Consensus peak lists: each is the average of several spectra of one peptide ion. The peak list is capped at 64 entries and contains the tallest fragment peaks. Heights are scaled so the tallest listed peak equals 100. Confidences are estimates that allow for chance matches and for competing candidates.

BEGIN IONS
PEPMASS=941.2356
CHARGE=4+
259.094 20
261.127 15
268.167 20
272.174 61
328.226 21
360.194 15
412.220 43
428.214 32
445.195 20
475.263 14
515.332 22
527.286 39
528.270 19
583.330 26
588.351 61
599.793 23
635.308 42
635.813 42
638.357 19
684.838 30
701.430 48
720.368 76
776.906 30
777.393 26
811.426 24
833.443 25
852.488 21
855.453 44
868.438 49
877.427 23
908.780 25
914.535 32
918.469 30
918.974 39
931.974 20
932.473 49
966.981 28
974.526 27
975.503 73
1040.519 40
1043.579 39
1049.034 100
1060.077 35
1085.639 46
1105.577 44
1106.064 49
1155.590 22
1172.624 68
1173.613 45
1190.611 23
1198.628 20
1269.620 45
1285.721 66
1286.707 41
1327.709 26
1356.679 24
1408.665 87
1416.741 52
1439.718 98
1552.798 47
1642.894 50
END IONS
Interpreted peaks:
| m/z | ion |
|---|---|
| 272.174 | y2 +PR |
| 588.351 | y5 +STK |
| 701.430 | y6 +I |
| 914.535 | y8 +NV |
| 1043.579 | y9 +E |
| 1172.624 | y10 +E |
| 1285.721 | y11 +L |
| 1416.741 | y12 +M |
| 918.469 | y16^2 |
| 975.503 | y17^2 +N |
| 1049.034 | y18^2 +F |
| 1105.577 | y19^2 +L |
| 1190.611 | y21^2 +GL |
| 1198.628 | y32^3 |
| 268.167 | b3 +APV |
| 1269.620 | b12 |
| 635.308 | b12^2 |
| 1439.718 | b14 +LG |
| 720.368 | b14^2 |
| 1552.798 | b15 +L |
| 776.906 | b15^2 |
| 833.443 | b16^2 +L |
| 1173.613 | b22^2 |
| 1155.590 | y10-NH3 |
| 966.981 | y17-NH3^2 |
| 1040.519 | y18-NH3^2 |
| 259.094 | internal EE |
| 360.194 | internal PVY |
| 635.813 | b12^2 13C |
| 918.974 | y16^2 13C |
| 1106.064 | y19^2 13C |
| 1286.707 | y11 13C |
Best hit: APVYTVTHGDIDLGLLFNTNGFMLEENVISTKPR (confident, 99%)
PTMs: none
Theoretical neutral mass: 3760.9134 Da
Matched intensity: 62%
Bonds covered: 17 of 33
Residues the ladder does not order: A1-P2, Y4-D12, T19-F22, N27-V28, S30-K32, P33-R34

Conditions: Sample origin: Escherichia coli. Fragmented by HCD.